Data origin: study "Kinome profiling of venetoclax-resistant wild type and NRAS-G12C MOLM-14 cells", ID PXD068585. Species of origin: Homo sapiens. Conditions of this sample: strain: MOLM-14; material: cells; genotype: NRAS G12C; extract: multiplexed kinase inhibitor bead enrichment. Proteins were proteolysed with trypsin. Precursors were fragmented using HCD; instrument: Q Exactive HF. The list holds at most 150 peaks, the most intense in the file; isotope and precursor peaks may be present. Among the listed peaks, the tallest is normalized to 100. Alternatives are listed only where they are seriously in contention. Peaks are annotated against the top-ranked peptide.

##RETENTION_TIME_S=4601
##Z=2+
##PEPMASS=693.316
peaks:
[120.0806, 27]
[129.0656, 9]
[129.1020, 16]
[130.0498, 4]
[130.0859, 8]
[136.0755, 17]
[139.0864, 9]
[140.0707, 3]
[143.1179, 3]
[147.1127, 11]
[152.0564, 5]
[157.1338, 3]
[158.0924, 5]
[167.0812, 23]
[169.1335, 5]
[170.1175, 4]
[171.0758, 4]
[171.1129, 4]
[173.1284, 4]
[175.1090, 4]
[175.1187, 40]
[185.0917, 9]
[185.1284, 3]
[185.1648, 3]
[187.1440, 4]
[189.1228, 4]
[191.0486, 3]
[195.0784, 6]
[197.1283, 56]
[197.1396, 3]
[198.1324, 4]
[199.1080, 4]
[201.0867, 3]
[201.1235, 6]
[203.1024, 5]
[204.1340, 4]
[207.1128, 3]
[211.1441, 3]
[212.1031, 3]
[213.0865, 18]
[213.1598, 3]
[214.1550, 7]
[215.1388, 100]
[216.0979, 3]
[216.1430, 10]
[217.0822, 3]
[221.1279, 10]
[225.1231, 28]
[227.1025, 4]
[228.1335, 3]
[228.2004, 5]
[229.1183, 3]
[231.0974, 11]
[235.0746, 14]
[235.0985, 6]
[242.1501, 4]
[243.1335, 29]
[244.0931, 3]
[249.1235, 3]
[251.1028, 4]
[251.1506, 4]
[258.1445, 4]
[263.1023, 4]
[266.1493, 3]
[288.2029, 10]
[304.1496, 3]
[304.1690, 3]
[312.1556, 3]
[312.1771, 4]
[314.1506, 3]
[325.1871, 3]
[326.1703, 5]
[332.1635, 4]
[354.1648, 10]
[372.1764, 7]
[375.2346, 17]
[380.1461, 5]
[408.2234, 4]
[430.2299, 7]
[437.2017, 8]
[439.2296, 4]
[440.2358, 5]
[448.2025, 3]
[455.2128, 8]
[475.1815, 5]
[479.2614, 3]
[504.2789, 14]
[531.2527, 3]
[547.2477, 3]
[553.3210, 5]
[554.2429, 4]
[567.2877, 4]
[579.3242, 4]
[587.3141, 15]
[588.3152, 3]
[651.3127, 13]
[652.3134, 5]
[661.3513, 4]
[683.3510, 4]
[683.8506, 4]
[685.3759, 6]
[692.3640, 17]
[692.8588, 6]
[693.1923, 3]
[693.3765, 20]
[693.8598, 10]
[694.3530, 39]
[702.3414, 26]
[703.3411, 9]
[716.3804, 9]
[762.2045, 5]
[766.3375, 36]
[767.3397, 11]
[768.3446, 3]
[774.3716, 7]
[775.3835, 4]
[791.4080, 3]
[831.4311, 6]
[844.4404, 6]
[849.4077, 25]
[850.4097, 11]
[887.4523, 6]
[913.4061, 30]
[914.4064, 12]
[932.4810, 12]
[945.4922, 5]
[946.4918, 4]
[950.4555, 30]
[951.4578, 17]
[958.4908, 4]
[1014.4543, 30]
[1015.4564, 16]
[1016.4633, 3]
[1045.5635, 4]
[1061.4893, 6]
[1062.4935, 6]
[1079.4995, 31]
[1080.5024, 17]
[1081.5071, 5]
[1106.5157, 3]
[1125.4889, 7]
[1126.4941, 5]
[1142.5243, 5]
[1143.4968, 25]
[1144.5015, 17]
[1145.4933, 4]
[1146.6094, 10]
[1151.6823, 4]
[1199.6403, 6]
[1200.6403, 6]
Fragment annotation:
y1	175.1187
y2	288.2029
y3	375.2346
y4	504.2789
y5	651.3127
y6	766.3375
y7	913.4061
y8	1014.4543
y9	1143.4968
b2	243.1335
b3	372.1764
y1-NH3	158.0924
y5-CH4SO	587.3141
y6-CH4SO	702.3414
y7-CH4SO	849.4077
y7-H2O++	448.2025
y8-CH4SO	950.4555
y9-CH4SO	1079.4995
y9-H2O	1125.4889
b2-H2O	225.1231
b3-H2O	354.1648
b4-H2O	455.2128
a2	215.1388
SL-CO internal	173.1284
SL internal	201.1235
ET-CO internal	203.1024
ET-H2O internal	213.0865
ES internal	217.0822
TF-CO internal	221.1279
ET internal	231.0974
TF internal	249.1235
FD internal	263.1023
F immonium	120.0806
a2 M+1	216.1430
y5-CH4SO M+1	588.3152
y5 M+1	652.3134
y6-CH4SO M+1	703.3411
y6 M+1	767.3397
y6 M+2	768.3446
y7-CH4SO M+1	850.4097
y7 M+1	914.4064
y8-CH4SO M+1	951.4578
y8 M+1	1015.4564
y8 M+2	1016.4633
y9-CH4SO M+1	1080.5024
y9-CH4SO M+2	1081.5071
y9-H2O M+1	1126.4941
y9 M+1	1144.5015
Likeliest peptide: EIETFDM[+15.9949]ESLR (99%)
Modifications: oxidation on M7
Elemental formula: C58H92N14O23S
Calculated mass: 1384.6180 Da
Intensity explained: 55%
Bond coverage: 9 of 10
Source protein: Serine/threonine-protein kinase TAO3 (TAOK3, Q9H2K8)
Taxon: Homo sapiens
Order taken from the database: E1-I2